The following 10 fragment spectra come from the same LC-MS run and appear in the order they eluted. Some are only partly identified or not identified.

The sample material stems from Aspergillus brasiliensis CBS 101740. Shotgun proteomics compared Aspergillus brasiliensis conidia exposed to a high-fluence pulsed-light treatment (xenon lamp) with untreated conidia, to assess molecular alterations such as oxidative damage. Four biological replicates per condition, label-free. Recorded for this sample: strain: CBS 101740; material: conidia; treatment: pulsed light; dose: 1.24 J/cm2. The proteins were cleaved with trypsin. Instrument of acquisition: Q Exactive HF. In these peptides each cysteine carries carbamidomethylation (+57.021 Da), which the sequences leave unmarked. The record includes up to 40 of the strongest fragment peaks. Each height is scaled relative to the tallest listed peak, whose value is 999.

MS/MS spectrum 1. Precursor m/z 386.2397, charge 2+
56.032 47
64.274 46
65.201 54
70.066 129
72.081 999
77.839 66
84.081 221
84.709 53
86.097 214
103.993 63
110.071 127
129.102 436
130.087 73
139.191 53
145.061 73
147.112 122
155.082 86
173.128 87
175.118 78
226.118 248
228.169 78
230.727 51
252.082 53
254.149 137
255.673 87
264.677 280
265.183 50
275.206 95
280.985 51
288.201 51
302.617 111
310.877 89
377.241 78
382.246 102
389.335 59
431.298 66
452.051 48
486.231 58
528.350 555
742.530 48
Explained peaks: 147.112: y1; 275.206: y2; 431.298: y4; 528.350: y5; 264.677: y5 2+; 145.061: b2; 129.102: y1-H2O; 130.087: y1-NH3; 226.118: b3-H2O; 377.241: prec-H2O 2+; 155.082: int(PG); 228.169: int(VK); 254.149: int(VPG); 382.246: int(PGVK); 70.066: imm P; 72.081: imm V; 84.081: imm K-NH3
Sequence: GSVPGVKK
Chance of being right: 85%

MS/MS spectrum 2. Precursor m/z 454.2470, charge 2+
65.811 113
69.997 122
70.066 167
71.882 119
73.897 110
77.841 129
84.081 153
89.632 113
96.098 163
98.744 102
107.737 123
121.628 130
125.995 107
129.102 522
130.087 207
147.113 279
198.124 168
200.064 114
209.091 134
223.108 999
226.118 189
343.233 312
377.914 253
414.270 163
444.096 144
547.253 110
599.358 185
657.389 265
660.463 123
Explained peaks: 147.113: y1; 343.233: y3; 414.270: y4; 657.389: y6; 129.102: y1-H2O; 130.087: y1-NH3; 547.253: b5-H2O; 223.108: a2; 70.066: imm P; 84.081: imm K-NH3
Sequence: SYDKAPVK
Chance of being right: 85%

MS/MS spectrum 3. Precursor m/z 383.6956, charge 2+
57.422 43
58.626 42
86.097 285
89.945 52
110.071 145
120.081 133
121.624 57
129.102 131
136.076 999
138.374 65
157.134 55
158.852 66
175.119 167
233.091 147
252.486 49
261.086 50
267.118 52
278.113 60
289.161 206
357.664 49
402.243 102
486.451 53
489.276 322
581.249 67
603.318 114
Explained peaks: 175.119: y1; 402.243: y3; 603.318: y6; 233.091: b2-H2O; 86.097: imm L/I; 136.076: imm Y
Sequence: YSGGNLR
Chance of being right: 35%

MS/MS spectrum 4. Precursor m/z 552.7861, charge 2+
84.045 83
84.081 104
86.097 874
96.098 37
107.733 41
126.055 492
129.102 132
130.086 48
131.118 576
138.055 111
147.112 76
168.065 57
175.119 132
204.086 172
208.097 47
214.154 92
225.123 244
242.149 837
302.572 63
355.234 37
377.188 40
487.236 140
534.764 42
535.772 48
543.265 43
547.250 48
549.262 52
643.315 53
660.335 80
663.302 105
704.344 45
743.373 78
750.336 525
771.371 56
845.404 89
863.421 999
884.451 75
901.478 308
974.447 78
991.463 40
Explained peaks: nothing assigned
Sequence: no confident match

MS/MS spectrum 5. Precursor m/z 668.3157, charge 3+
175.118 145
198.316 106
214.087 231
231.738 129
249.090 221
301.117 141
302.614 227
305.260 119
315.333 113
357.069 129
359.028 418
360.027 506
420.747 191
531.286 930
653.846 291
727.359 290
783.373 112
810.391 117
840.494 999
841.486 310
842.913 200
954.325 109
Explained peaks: 175.118: y1; 531.286: y5; 840.494: y8; 420.747: y8 2+; 653.846: y13 2+; 727.359: y14 2+; 783.373: y15-NH3 2+
Sequence: STMTEM(ox)GQSGHPLVPGTTR
Chance of being right: 85%
Alternatives: STM(ox)TEMGQSGHPLVPGTTR 5%
These differ only in where the modification sits.

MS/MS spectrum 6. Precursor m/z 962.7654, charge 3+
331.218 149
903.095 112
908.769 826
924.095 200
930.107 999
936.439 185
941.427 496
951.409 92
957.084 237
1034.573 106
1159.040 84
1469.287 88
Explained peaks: nothing assigned
Sequence: no reliable match

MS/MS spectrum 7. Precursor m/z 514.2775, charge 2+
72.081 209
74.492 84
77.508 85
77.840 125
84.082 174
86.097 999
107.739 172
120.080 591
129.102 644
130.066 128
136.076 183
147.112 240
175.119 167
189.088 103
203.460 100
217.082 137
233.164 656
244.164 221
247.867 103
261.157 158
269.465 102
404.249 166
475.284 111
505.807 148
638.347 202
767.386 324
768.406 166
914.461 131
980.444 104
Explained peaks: 147.112: y1; 404.249: y3; 475.284: y4; 638.347: y5; 767.386: y6; 914.461: y7; 261.157: b2; 129.102: y1-H2O; 233.164: a2; 84.082: imm K-NH3; 86.097: imm L/I; 120.080: imm F; 136.076: imm Y
Sequence: LFEYAKEK
Chance of being right: 98%

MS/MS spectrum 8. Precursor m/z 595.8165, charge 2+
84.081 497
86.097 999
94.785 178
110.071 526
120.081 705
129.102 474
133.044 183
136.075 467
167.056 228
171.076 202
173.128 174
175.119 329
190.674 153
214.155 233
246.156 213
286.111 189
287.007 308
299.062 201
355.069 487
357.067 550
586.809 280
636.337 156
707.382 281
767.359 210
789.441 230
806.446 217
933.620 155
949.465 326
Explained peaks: 175.119: y1; 636.337: y6; 707.382: y7; 806.446: y8; 286.111: b3; 789.441: y8-NH3; 586.809: prec-H2O 2+; 86.097: imm L/I; 120.081: imm F
Sequence: NGNVVAGGSLFR
Chance of being right: 75%

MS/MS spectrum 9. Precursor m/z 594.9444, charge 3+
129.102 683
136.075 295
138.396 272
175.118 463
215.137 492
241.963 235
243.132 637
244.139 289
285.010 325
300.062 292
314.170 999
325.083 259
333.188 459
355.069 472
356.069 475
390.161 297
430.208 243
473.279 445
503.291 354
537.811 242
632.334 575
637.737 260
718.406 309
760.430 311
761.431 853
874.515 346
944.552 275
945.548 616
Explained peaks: nothing assigned
Sequence: no peptide assigned

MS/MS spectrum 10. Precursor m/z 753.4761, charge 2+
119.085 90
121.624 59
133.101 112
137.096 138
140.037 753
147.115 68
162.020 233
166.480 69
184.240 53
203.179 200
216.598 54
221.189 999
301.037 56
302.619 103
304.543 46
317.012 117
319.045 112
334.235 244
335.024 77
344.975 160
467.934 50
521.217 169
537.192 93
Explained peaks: nothing assigned
Sequence: unassigned